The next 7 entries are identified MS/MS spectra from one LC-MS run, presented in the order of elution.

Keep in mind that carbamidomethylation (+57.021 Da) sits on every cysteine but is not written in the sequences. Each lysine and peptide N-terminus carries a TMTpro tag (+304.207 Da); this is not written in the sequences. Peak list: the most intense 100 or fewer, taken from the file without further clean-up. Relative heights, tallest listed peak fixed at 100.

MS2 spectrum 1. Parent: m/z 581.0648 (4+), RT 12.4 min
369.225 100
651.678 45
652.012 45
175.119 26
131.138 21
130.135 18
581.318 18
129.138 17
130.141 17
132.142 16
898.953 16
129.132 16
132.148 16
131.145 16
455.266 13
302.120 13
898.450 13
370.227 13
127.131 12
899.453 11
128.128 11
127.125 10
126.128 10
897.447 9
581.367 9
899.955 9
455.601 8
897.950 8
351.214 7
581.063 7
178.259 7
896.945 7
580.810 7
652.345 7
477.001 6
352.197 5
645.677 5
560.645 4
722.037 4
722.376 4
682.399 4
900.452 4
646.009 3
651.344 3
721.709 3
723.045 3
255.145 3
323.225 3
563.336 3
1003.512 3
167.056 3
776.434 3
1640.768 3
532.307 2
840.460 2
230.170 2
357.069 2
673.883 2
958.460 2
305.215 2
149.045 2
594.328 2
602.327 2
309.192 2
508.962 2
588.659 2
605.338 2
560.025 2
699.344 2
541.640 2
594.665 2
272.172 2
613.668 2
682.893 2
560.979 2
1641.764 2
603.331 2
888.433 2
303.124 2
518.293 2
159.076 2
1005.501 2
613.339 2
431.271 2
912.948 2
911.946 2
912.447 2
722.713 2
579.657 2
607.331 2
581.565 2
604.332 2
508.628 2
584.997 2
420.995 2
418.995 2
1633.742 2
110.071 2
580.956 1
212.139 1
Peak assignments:
126.128 reporter
127.125 reporter
127.131 reporter
128.128 reporter
129.132 reporter
129.138 reporter
130.135 reporter
130.141 reporter
131.138 reporter
131.145 reporter
132.142 reporter
132.148 reporter
159.076 internal SA
175.119 y1
255.145 y2-NH3
272.172 y2
305.215 tag ion
351.214 y3-H2O
352.197 y3-NH3
369.225 y3
370.227 y3 iso1
455.266 b6+++
455.601 b6+++ iso1
541.640 b9+++
560.645 b10+++
560.979 b10+++ iso1
581.063 precursor++++
581.318 precursor++++ iso1
581.565 precursor++++ iso2
594.328 b11+++
594.665 b11+++ iso1
613.339 b12+++
613.668 b12+++ iso1
651.678 b13+++
652.012 b13+++ iso1
652.345 b13+++ iso2
673.883 b6-NH3++
682.399 b6++
699.344 y7
776.434 b8++
840.460 b10++
958.460 y10
Candidates: {"RPKEEDTSAGTGDPPR": "99%"}
Theoretical neutral mass: 2320.2268 Da | Bonds covered: 9 of 15 | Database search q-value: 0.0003

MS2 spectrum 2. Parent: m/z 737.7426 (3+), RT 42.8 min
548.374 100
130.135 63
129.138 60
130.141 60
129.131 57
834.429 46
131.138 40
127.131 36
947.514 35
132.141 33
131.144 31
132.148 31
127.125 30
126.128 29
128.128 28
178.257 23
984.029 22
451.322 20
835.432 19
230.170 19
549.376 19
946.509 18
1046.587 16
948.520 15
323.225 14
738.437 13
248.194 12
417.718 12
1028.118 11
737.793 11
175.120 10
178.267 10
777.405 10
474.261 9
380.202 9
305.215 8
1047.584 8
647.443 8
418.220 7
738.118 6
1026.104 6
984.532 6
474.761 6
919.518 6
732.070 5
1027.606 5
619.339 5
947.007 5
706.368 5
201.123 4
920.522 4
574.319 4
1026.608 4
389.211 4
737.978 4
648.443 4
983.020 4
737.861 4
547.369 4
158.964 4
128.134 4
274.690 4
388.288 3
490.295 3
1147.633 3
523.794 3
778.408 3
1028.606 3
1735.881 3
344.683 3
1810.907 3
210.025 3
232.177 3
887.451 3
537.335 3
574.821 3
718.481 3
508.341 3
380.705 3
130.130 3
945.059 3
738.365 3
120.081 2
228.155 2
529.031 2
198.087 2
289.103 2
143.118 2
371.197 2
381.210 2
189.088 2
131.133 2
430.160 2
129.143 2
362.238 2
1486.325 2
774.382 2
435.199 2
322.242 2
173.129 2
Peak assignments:
126.128 reporter
127.125 reporter
127.131 reporter
128.128 reporter
128.134 reporter
129.131 reporter
129.138 reporter
129.143 reporter
130.130 reporter
130.135 reporter
130.141 reporter
131.133 reporter
131.138 reporter
131.144 reporter
132.141 reporter
132.148 reporter
173.129 internal VT-CO
189.088 internal TS
201.123 internal VT
274.690 y2++
305.215 tag ion
362.238 b1
451.322 y1
490.295 b2
523.794 y8-H2O++
548.374 y2
549.376 y2 iso1
574.319 y9-H2O++
574.821 y9-H2O++ iso1
619.339 b3
647.443 y3
648.443 y3 iso1
706.368 b4
718.481 y4
732.070 precursor-NH3+++
777.405 b5
778.408 b5 iso1
834.429 b6
835.432 b6 iso1
919.518 a7
920.522 a7 iso1
947.514 b7
948.520 b7 iso1
1046.587 b8
1047.584 b8 iso1
1147.633 b9
Candidates: {"GQESAGIVTSDGSAVPK": "99%"}
Theoretical neutral mass: 2210.2040 Da | Bonds covered: 13 of 16 | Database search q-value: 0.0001

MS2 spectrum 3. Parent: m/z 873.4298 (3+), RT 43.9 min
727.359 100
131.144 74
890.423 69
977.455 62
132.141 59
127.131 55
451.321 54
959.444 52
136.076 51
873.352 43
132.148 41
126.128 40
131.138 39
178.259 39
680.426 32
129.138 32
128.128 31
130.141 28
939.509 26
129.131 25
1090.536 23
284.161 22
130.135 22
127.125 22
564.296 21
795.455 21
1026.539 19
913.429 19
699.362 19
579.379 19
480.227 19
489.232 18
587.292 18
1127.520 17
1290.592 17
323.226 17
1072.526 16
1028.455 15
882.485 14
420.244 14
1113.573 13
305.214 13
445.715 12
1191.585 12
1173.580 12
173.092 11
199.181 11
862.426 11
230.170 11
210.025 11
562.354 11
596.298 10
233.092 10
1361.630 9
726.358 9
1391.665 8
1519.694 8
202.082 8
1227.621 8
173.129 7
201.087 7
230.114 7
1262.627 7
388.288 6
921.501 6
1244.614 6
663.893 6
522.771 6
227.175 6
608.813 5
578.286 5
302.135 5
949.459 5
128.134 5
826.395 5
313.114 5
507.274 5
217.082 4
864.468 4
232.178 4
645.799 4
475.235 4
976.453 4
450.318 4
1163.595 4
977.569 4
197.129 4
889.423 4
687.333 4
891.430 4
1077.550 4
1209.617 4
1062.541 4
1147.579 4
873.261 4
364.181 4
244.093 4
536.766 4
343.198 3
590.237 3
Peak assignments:
126.128 reporter
127.125 reporter
127.131 reporter
128.128 reporter
128.134 reporter
129.131 reporter
129.138 reporter
130.135 reporter
130.141 reporter
131.138 reporter
131.144 reporter
132.141 reporter
132.148 reporter
136.076 imm Y
173.092 internal TA
201.087 internal AE
202.082 internal NS
217.082 internal DT
230.114 internal TQ
244.093 internal EN
302.135 internal TAE
305.214 tag ion
420.244 b1
451.321 y1
507.274 b2
562.354 y2-NH3
564.296 b3
579.379 y2
680.426 y3
699.362 a4
727.359 b4
795.455 y4
862.426 a5
864.468 y5-H2O
882.485 y5
890.423 b5
891.430 b5 iso1
921.501 y6-H2O
939.509 y6
949.459 a6
959.444 b6-H2O
977.455 b6
1026.539 y7
1062.541 a7
1072.526 b7-H2O
1090.536 b7
1113.573 y8
1163.595 a8
1173.580 b8-H2O
1191.585 b8
1227.621 y9
1244.614 b9-H2O
1262.627 b9
1391.665 b10
Candidates: {"DSGYYSLTAENSSGSDTQK": "99%"}
Theoretical neutral mass: 2617.2641 Da | Bonds covered: 18 of 18 | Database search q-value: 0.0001

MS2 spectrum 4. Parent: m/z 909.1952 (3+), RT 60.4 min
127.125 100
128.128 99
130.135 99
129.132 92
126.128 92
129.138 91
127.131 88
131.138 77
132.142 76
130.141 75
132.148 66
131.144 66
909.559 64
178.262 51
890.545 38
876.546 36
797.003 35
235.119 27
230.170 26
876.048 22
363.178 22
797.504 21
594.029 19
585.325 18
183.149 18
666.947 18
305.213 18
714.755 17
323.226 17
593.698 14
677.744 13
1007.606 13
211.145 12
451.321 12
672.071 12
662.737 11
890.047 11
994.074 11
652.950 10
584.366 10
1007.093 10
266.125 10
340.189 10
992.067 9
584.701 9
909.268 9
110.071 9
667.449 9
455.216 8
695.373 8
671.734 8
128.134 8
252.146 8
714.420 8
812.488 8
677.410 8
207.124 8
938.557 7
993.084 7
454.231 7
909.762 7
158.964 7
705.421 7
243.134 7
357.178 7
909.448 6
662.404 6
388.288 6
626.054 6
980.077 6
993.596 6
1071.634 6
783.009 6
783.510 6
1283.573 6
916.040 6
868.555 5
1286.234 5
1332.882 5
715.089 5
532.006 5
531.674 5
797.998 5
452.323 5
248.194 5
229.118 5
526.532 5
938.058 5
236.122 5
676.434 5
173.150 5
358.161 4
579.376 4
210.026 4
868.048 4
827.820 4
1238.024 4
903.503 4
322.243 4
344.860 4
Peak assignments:
110.071 imm H
126.128 reporter
127.125 reporter
127.131 reporter
128.128 reporter
128.134 reporter
129.132 reporter
129.138 reporter
130.135 reporter
130.141 reporter
131.138 reporter
131.144 reporter
132.142 reporter
132.148 reporter
229.118 y2-NH3
305.213 tag ion
357.178 y3-H2O
358.161 y3-NH3
585.325 y5
666.947 b3++
667.449 b3++ iso1
695.373 y6-H2O
797.003 b5++
797.504 b5++ iso1
890.047 b6++
903.503 precursor-NH3+++
938.557 b7++
1007.093 b8++
1332.882 b3
Candidates: {"KKYPYWPHQPIENL": "90%"}
Theoretical neutral mass: 2724.5573 Da | Bonds covered: 6 of 13 | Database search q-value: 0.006

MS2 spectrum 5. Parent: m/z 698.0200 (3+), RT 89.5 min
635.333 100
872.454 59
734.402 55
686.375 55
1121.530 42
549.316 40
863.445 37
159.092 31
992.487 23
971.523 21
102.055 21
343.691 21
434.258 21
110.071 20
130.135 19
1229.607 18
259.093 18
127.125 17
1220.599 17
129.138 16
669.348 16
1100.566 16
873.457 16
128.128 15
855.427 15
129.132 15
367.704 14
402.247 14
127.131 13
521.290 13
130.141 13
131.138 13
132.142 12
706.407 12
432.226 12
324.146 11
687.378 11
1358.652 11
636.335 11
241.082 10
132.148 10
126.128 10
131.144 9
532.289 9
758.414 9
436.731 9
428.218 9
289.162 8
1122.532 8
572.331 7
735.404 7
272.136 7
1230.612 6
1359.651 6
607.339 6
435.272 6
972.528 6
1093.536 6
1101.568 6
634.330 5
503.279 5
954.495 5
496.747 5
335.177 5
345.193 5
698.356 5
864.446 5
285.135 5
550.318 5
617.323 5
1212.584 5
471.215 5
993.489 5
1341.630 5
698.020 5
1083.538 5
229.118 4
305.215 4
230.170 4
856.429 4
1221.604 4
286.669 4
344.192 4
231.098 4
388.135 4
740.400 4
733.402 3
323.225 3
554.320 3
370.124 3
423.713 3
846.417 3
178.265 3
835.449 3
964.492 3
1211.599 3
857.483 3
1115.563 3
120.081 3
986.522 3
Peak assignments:
102.055 imm E
110.071 imm H
120.081 imm F
126.128 reporter
127.125 reporter
127.131 reporter
128.128 reporter
129.132 reporter
129.138 reporter
130.135 reporter
130.141 reporter
131.138 reporter
131.144 reporter
132.142 reporter
132.148 reporter
159.092 imm W
229.118 internal VE
231.098 internal EE-CO
241.082 internal EE-H2O
259.093 internal EE
272.136 y2-NH3
285.135 internal HF
289.162 y2
305.215 tag ion
324.146 internal WH
335.177 y5-NH3++
343.691 y5++
344.192 y5++ iso1
370.124 internal EEE-H2O
388.135 internal EEE
402.247 y3
428.218 y6-NH3++
434.258 b1
436.731 y6++
471.215 internal WHF
503.279 b2-H2O
521.290 b2
532.289 y4-NH3
549.316 y4
550.318 y4 iso1
554.320 internal HFLR
607.339 a3
617.323 b3-H2O
635.333 b3
636.335 b3 iso1
669.348 y5-NH3
686.375 y5
687.378 y5 iso1
698.020 precursor+++
698.356 precursor+++ iso1
706.407 a4
734.402 b4
735.404 b4 iso1
835.449 a5
846.417 b5-NH3
855.427 y6-NH3
856.429 y6-NH3 iso1
863.445 b5
864.446 b5 iso1
872.454 y6
873.457 y6 iso1
954.495 y7-NH3
964.492 a6
971.523 y7
972.528 y7 iso1
992.487 b6
993.489 b6 iso1
1083.538 y8-NH3
1093.536 a7
1100.566 y8
1101.568 y8 iso1
1121.530 b7
1122.532 b7 iso1
1211.599 y9-H2O
1212.584 y9-NH3
1220.599 b8
1221.604 b8 iso1
1229.607 y9
1230.612 y9 iso1
1341.630 y10-NH3
1358.652 y10
1359.651 y10 iso1
Candidates: {"ESNVEEEVWHFLRN": "99%"}
Theoretical neutral mass: 2091.0346 Da | Bonds covered: 12 of 13 | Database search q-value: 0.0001

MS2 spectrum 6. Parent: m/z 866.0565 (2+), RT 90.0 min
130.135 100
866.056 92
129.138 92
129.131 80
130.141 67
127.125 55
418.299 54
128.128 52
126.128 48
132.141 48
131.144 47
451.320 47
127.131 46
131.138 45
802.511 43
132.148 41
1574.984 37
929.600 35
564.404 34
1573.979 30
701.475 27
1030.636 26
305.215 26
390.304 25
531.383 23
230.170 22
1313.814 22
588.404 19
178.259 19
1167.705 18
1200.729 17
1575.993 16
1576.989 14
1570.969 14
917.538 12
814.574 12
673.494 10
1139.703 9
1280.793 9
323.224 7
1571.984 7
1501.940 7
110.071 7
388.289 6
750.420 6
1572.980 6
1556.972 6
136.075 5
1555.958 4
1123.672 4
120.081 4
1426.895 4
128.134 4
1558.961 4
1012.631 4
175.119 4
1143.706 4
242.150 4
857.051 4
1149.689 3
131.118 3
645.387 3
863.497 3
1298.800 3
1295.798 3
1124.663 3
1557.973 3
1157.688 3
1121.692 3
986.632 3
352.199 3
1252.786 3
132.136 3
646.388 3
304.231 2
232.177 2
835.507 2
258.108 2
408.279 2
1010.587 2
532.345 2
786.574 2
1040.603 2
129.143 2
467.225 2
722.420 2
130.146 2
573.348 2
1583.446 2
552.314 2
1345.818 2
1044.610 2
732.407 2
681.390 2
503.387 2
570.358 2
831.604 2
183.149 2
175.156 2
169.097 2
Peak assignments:
110.071 imm H
126.128 reporter
127.125 reporter
127.131 reporter
128.128 reporter
128.134 reporter
129.131 reporter
129.138 reporter
129.143 reporter
130.135 reporter
130.141 reporter
130.146 reporter
131.138 reporter
131.144 reporter
132.136 reporter
132.141 reporter
132.148 reporter
305.215 tag ion
352.199 internal THL
390.304 a1
418.299 b1
451.320 y1
467.225 internal LDTH
503.387 a2
531.383 b2
564.404 y2
588.404 b3
786.574 a5
802.511 y4
814.574 b5
857.051 precursor-H2O++
866.056 precursor++
917.538 y5
929.600 b6
1012.631 b7-H2O
1143.706 y7
1149.689 b8-H2O
1167.705 b8
1200.729 y8
1280.793 b9
1295.798 y9-H2O
1313.814 y9
Candidates: {"ILGLLDTHLK": "99%"}
Theoretical neutral mass: 1730.0951 Da | Bonds covered: 7 of 9 | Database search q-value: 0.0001

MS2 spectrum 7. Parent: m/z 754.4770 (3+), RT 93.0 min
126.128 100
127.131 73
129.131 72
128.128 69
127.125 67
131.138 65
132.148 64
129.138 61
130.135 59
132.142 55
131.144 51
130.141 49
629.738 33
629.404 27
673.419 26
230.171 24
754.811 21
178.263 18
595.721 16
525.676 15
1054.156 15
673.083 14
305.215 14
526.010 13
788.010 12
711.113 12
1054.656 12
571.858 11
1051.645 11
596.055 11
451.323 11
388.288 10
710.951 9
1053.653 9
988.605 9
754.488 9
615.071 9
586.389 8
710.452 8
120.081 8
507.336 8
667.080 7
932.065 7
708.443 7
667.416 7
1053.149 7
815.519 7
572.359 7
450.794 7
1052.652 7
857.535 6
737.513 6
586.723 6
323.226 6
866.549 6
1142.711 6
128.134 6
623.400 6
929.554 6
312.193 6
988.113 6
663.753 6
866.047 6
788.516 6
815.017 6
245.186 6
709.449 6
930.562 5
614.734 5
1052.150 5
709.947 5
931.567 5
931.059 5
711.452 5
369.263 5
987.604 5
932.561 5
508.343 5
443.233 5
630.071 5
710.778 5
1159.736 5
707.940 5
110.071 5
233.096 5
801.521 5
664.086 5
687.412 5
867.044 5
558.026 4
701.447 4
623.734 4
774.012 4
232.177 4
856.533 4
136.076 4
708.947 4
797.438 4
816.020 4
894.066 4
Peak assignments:
126.128 reporter
127.125 reporter
127.131 reporter
128.128 reporter
128.134 reporter
129.131 reporter
129.138 reporter
130.135 reporter
130.141 reporter
131.138 reporter
131.144 reporter
132.142 reporter
132.148 reporter
136.076 imm Y
245.186 y2
305.215 tag ion
369.263 b1++
450.794 b2++
507.336 b3++
571.858 b4++
572.359 b4++ iso1
687.412 y6
737.513 b1
788.010 b5++
788.516 b5++ iso1
1142.711 b4
Candidates: {"KYLEKPITMLL": "90%"}
Theoretical neutral mass: 2260.4050 Da | Bonds covered: 6 of 10 | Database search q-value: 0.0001

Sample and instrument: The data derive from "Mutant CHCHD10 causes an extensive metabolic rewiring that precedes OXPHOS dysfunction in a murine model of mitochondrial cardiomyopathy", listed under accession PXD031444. organism=Mus musculus. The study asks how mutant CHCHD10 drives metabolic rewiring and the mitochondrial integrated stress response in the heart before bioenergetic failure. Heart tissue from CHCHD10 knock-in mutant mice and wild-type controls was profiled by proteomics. The proteins had been digested by trypsin. MS/MS on Orbitrap Fusion Lumos, fragmentation by HCD.